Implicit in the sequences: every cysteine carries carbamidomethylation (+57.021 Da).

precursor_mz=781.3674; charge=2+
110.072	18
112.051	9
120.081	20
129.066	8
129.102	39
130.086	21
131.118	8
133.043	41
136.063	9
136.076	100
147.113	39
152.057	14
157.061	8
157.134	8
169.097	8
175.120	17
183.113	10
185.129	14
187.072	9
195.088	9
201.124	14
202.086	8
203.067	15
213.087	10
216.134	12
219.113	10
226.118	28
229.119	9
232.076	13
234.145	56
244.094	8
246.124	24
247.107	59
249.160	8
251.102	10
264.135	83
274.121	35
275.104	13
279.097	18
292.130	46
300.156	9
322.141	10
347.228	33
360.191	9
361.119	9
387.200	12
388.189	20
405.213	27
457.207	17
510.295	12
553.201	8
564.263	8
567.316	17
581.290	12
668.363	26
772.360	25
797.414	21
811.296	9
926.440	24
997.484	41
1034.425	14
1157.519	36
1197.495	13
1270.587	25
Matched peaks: 136.076: imm Y; 264.135: a2; 234.145: y2; 292.130: b2; 997.484: y9; 133.043: imm C(cam); 129.102: y1-H2O; 147.113: y1; 1157.519: y10; 274.121: b2-H2O; 347.228: y3; 405.213: b3; 668.363: y6; 772.360: p-H2O^2; 1270.587: y11; 926.440: y8; 797.414: y7; 130.086: y1-NH3; 388.189: b3-NH3; 567.316: y5; 1034.425: b9-H2O; 201.124: int. LS; 232.076: int. CA; 1197.495: b10-H2O; 275.104: b2-NH3; 216.134: y2-H2O; 510.295: y4; 387.200: b3-H2O; 322.141: int. TGY; 183.113: int. LS-H2O; 361.119: int. CAE
Interpretation: QYLCAEETGYLSK (99%)
Monoisotopic mass: 1560.7130 Da; Backbone bonds with an ion: 11 of 12; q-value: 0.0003; Source protein: ER membrane protein complex subunit 3 (emc-3, Q9U1X6); Residues: 76-88; Species: Caenorhabditis elegans; Residues the ladder does not order: Q1-Y2

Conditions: The study covers Caenorhabditis elegans and Homo sapiens. The protein sample was treated with trypsin for digestion. Note that the data were acquired on Q Exactive HF with HCD fragmentation.